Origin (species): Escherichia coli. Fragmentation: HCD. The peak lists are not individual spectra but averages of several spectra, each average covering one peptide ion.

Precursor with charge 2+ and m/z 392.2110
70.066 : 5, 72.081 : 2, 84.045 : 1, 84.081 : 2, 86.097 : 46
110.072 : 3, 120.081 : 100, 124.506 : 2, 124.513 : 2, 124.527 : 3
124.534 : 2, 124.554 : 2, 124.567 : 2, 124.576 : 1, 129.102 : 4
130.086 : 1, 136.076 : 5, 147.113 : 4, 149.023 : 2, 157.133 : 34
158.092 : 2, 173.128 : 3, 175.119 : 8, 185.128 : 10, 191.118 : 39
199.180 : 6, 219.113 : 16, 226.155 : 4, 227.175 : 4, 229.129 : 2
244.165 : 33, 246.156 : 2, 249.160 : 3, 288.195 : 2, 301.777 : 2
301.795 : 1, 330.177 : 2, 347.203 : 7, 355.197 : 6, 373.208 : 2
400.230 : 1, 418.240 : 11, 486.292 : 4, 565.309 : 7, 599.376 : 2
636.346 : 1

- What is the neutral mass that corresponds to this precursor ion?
  The expression (m/z − 1.00728) × 2 evaluates to 782.407 Da.

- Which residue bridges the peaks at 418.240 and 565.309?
  Gap: 147.069 | Match: phenylalanine (F) | Residue mass: 147.068

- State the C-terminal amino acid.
  Arginine (R).

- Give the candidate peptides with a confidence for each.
  FAFATAR (almost certain, 99%)

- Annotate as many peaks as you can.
  175.119 is y1; 246.156 is y2; 347.203 is y3; 418.240 is y4; 565.309 is y5; 636.346 is y6; 219.113 is b2; 158.092 is y1-NH3; 229.129 is y2-NH3; 330.177 is y3-NH3; 400.230 is y4-H2O; 191.118 is a2; 120.081 is immonium F